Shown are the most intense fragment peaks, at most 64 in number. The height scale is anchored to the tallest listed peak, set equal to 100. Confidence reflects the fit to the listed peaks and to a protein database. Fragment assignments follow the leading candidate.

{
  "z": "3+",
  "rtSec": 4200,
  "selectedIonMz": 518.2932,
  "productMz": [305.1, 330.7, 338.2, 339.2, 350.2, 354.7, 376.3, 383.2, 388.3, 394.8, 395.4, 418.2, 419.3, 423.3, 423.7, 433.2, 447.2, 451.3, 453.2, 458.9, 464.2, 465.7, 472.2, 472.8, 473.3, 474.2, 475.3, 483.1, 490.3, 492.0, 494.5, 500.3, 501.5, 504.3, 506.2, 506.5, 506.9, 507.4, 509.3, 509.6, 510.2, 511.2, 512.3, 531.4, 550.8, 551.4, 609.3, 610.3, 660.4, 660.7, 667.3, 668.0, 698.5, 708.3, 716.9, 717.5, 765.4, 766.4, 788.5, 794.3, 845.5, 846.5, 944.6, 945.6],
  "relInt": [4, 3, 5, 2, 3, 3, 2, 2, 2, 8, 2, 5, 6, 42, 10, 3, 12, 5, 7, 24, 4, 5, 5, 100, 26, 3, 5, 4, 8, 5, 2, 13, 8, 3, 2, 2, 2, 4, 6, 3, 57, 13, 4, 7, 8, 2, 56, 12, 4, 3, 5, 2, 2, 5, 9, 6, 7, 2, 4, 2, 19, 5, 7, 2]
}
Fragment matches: 338.2 y2 +YR | 453.2 y3 +D | 510.2 y4 +G | 609.3 y5 +V | 708.3 y6 +V | 354.7 y6^2 | 765.4 y7 +G | 447.2 y8^2 +Q | 418.2 b1 +[TMTpro]-L | 531.4 b2 +I | 660.4 b3 +E | 788.5 b4 +Q | 845.5 b5 +G | 423.3 b5^2 | 944.6 b6 +V | 472.8 b6^2 | 511.2 y4 13C | 610.3 y5 13C | 766.4 y7 13C | 846.5 b5 13C | 945.6 b6 13C
Peptide: [TMTpro]-LIEQGVVGDYR
Estimated probability: 99%
PTMs: a TMTpro tag on the N-terminus; Chemical formula: C63[13C]7H114N16[15N]2O21; Theoretical neutral mass: 1551.8581 Da; Error: -0.2 ppm; Backbone bonds with an ion: 9 of 10; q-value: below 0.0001; From protein: Kynureninase (kynU, A0A291QCQ2)

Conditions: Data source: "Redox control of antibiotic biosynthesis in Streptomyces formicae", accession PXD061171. This one is from Streptomyces formicae. Conditions of this sample: material: whole-cell biomass; medium: SFM agar; time: 5 days growth. Proteins were cut into peptides with trypsin. Precursors were fragmented using CID; instrument: Orbitrap Eclipse. MS2 resolution: low (0.5 m/z tolerance).